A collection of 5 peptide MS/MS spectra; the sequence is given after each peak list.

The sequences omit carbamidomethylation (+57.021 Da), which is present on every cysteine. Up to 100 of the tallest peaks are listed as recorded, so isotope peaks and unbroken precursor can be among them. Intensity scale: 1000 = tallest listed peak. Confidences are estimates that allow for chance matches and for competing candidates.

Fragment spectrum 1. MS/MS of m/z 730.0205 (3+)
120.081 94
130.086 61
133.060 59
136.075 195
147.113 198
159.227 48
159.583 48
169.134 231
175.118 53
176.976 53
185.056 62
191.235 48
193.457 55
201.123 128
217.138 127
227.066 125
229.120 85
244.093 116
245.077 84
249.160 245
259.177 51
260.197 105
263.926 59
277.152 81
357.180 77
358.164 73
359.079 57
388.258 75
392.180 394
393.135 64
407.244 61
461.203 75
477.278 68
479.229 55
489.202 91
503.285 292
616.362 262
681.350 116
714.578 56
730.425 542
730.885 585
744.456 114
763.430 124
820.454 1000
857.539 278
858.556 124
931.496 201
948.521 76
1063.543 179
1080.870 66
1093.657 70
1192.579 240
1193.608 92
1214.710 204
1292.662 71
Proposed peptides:
  LYDISSSMVEDQGFLDQLK (prob. 0.99)
Formula: C96H150N22O34S
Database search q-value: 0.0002
Fragment annotation: 120.081 -> imm. F, 130.086 -> y1-NH3, 136.075 -> imm. Y, 147.113 -> y1, 201.123 -> int. IS, 227.066 -> int. ED-H2O, 229.120 -> int. DI, 244.093 -> int. DQ, 245.077 -> int. ED, 249.160 -> a2, 260.197 -> y2, 277.152 -> b2, 388.258 -> y3, 392.180 -> b3, 503.285 -> y4, 616.362 -> y5, 763.430 -> y6, 820.454 -> y7, 931.496 -> y8-NH3, 948.521 -> y8, 1063.543 -> y9, 1192.579 -> y10

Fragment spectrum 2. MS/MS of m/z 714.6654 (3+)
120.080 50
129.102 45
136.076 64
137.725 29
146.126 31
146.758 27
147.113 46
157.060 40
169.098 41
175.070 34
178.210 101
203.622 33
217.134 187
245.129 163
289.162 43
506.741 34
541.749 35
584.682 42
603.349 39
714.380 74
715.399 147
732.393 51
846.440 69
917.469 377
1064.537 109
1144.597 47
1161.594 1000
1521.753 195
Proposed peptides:
  SSSSTESDSIPFANENAGTIK (prob. 0.90)
Formula: C88H140N24O38
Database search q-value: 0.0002
Fragment annotation: 120.080 -> imm. F, 129.102 -> y1-H2O, 147.113 -> y1, 157.060 -> b2-H2O, 175.070 -> b2, 217.134 -> int. PF-CO, 245.129 -> int. PF, 603.349 -> y6, 732.393 -> y7, 846.440 -> y8, 917.469 -> y9, 1064.537 -> y10, 1161.594 -> y11

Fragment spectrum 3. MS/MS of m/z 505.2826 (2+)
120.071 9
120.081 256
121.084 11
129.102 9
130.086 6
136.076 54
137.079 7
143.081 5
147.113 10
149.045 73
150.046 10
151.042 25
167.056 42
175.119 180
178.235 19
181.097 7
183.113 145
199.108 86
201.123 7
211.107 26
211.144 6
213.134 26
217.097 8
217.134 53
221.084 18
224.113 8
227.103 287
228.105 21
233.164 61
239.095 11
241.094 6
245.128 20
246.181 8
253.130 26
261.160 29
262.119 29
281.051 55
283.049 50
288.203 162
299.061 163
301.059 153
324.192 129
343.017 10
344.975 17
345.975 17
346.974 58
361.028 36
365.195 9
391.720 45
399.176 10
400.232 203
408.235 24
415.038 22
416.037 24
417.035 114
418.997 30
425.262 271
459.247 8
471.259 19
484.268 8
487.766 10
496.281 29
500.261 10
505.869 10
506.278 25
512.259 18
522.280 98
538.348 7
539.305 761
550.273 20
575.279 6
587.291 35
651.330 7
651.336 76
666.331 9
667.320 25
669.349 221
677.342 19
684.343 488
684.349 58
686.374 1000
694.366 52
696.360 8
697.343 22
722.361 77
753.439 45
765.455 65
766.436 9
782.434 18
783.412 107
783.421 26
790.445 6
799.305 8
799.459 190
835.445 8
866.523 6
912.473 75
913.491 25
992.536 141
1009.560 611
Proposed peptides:
  (-17.03)-QVLFNHIR (prob. 0.99)
Formula: C47H72N14O11
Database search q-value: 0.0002
Fragment annotation: 120.081 -> imm. F, 121.084 -> imm. F isotope, 175.119 -> y1, 183.113 -> a2, 211.107 -> b2, 233.164 -> int. LF-CO, 261.160 -> int. LF, 262.119 -> int. FN, 288.203 -> y2, 324.192 -> b3, 365.195 -> int. NHI, 391.720 -> y6-NH3++, 399.176 -> int. FNH, 400.232 -> y6++, 408.235 -> y3-NH3, 425.262 -> y3, 471.259 -> b4, 496.281 -> precursor-H2O++, 512.259 -> int. LFNH, 522.280 -> y4-NH3, 539.305 -> y4, 669.349 -> y5-NH3, 686.374 -> y5, 694.366 -> a6, 722.361 -> b6, 782.434 -> y6-NH3, 799.459 -> y6, 835.445 -> b7, 1009.560 -> precursor

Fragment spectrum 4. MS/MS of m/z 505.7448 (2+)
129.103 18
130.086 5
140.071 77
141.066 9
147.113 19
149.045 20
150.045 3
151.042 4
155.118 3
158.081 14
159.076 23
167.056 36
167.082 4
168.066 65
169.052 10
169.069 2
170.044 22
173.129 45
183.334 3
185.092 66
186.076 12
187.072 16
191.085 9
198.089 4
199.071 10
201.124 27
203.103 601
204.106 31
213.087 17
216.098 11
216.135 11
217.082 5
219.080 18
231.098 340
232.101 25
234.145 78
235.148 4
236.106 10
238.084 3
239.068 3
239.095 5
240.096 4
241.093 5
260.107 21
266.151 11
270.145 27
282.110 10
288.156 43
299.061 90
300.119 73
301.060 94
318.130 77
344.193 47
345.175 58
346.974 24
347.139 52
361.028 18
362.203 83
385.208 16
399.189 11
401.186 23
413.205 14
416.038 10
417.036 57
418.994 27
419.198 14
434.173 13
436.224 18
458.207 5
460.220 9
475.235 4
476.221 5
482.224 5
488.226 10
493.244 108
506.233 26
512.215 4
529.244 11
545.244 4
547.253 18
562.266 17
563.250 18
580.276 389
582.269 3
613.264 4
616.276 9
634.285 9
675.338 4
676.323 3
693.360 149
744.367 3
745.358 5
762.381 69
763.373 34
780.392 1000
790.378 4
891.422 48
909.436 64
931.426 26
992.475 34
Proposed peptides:
  TESLSMQSK (prob. 0.99)
Formula: C40H71N11O17S
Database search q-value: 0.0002
Fragment annotation: 129.103 -> y1-H2O, 130.086 -> y1-NH3, 147.113 -> y1, 173.129 -> int. SL-CO, 191.085 -> int. SM-CO, 198.089 -> int. QS-H2O, 199.071 -> int. ES-H2O, 201.124 -> int. SL, 203.103 -> a2, 204.106 -> a2 isotope, 213.087 -> b2-H2O, 216.098 -> int. QS, 216.135 -> y2-H2O, 217.082 -> int. ES, 219.080 -> int. SM, 231.098 -> b2, 232.101 -> b2 isotope, 234.145 -> y2, 235.148 -> y2 isotope, 260.107 -> int. MQ, 270.145 -> int. SLS-H2O, 288.156 -> int. SLS, 300.119 -> b3-H2O, 318.130 -> b3, 344.193 -> y3-H2O, 345.175 -> y3-NH3, 347.139 -> int. SMQ, 362.203 -> y3, 413.205 -> b4-H2O, 419.198 -> int. SLSM, 434.173 -> int. SMQS, 460.220 -> int. LSMQ, 475.235 -> y4-H2O, 476.221 -> y4-NH3, 493.244 -> y4, 562.266 -> y5-H2O, 563.250 -> y5-NH3, 580.276 -> y5, 693.360 -> y6, 762.381 -> y7-H2O, 763.373 -> y7-NH3, 780.392 -> y7, 891.422 -> y8-H2O, 909.436 -> y8

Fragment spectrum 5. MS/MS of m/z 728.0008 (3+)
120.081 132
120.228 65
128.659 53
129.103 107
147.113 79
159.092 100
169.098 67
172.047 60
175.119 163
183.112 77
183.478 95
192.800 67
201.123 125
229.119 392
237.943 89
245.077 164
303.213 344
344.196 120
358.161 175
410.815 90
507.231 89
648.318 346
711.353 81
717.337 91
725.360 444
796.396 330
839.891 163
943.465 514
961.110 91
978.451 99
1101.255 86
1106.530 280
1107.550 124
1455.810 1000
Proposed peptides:
  LDEFWAANEYFAGSYDKR (prob. 0.90)
Formula: C101H136N24O31
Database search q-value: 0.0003
Fragment annotation: 120.081 -> imm. F, 159.092 -> imm. W, 175.119 -> y1, 201.123 -> a2, 229.119 -> b2, 245.077 -> int. DE, 303.213 -> y2, 358.161 -> b3, 725.360 -> y6, 796.396 -> y7, 943.465 -> y8, 1106.530 -> y9

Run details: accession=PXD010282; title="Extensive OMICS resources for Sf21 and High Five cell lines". Species listed for the study: Spodoptera frugiperda and Trichoplusia ni. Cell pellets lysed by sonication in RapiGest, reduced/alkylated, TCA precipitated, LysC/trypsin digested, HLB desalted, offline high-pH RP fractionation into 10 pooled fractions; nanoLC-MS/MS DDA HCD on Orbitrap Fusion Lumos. For digestion, trypsin was used. Fragment peaks have been charge-reduced to 1+ wherever their charge could be determined.